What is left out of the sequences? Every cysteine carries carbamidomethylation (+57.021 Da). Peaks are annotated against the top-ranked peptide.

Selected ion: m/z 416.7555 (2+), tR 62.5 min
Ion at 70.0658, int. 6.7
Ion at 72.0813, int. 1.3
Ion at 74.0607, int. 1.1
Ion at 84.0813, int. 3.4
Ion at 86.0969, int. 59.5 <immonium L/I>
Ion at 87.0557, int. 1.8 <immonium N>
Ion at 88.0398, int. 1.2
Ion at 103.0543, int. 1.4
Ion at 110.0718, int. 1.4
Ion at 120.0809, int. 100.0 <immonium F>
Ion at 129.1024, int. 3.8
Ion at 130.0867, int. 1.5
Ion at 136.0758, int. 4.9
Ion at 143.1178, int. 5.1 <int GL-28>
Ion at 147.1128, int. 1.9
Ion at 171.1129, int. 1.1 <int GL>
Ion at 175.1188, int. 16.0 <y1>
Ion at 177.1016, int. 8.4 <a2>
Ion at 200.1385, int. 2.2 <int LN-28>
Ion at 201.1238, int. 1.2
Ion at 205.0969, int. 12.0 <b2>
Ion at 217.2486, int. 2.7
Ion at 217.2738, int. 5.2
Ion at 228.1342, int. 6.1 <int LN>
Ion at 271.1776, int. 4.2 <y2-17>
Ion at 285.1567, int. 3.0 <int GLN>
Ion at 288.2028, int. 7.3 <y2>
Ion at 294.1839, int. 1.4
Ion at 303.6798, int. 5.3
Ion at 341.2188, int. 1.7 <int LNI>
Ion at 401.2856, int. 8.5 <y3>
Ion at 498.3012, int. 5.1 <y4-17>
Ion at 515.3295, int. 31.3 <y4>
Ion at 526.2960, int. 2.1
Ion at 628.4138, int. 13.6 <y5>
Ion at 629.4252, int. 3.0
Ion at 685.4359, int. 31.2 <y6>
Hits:
#1 FGLNIIR 99%
Mods: none | Elemental formula: C39H65N11O9 | Explained intensity: 87% | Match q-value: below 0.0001 | Source protein: GMP synthase [glutamine-hydrolyzing] (guaA, Q8DU81) | Protein positions: 276-282 | Species: Streptococcus mutans | Observed mass: 831.496 Da

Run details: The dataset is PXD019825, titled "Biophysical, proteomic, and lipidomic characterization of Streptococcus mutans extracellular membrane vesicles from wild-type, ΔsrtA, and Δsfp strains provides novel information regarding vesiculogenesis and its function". Species: Streptococcus mutans serotype C. Experimental condition: material: cytoplasmic membrane; medium: Terleckyj defined medium; genotype: wild type. Digestion enzyme: trypsin. Instrument for these spectra: Q Exactive HF.